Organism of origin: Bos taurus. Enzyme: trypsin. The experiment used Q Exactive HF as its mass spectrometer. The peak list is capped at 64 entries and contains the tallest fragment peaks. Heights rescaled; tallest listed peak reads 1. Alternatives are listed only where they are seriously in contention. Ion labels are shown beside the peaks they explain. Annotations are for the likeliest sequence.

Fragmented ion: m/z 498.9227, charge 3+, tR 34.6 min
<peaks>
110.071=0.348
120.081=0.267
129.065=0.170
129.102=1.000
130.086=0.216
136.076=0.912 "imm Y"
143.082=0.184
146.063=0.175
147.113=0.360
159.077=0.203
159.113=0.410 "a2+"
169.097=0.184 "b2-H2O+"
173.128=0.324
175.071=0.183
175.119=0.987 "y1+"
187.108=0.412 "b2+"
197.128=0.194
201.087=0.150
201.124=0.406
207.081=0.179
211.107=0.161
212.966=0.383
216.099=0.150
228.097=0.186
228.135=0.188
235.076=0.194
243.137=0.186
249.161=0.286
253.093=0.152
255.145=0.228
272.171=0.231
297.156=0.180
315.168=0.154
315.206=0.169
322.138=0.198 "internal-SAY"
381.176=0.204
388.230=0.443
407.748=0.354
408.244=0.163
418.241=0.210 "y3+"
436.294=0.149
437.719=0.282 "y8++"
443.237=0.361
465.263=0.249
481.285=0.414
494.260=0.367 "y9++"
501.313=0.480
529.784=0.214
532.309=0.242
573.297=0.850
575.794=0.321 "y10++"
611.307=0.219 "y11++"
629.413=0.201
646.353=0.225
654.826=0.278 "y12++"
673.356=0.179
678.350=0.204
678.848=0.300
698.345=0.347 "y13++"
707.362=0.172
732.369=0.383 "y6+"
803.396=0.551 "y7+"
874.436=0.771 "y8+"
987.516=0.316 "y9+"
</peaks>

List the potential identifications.
VSSAYLAAAQDKDR
Match probability: 99%